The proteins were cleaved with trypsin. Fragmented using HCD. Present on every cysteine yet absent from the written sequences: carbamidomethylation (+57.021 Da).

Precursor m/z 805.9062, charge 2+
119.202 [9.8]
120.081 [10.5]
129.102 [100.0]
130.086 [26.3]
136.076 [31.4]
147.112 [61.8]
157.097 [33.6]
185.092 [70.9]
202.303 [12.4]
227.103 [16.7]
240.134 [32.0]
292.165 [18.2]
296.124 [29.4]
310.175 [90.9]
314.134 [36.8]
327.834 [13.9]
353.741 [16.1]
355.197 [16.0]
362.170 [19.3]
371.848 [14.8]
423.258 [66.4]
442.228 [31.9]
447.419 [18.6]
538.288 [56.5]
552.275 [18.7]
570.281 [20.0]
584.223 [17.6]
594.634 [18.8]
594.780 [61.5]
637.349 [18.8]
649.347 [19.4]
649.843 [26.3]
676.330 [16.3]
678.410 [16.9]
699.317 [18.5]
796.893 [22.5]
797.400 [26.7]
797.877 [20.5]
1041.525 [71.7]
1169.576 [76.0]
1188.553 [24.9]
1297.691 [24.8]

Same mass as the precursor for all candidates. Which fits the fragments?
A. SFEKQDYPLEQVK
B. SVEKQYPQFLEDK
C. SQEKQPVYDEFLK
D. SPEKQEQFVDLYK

Which one? D, SPEKQEQFVDLYK. For the b and y ions, the match counts are 1 for A, 1 for B, 2 for C and 15 for D.

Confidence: confident, 99%
Fragment ions:
* 120.08 = Imm-F
* 129.10 = y1-H2O
* 130.09 = y1-NH3
* 136.08 = Imm-Y
* 147.11 = y1
* 157.10 = a2
* 185.09 = b2
* 227.10 = int PE
* 292.17 = y2-H2O
* 296.12 = b3-H2O
* 310.18 = y2
* 314.13 = b3
* 355.20 = int PEK
* 362.17 = int FVD
* 423.26 = y3
* 442.23 = b4
* 538.29 = y4
* 552.28 = b5-H2O
* 570.28 = b5
* 594.78 = b10^2
* 637.35 = y5
* 649.35 = y10^2
* 649.84 = y10^2 13C
* 796.89 = precursor-H2O^2
* 797.40 = precursor-NH3^2
* 1041.53 = y8
* 1169.58 = y9
* 1188.55 = b10
* 1297.69 = y10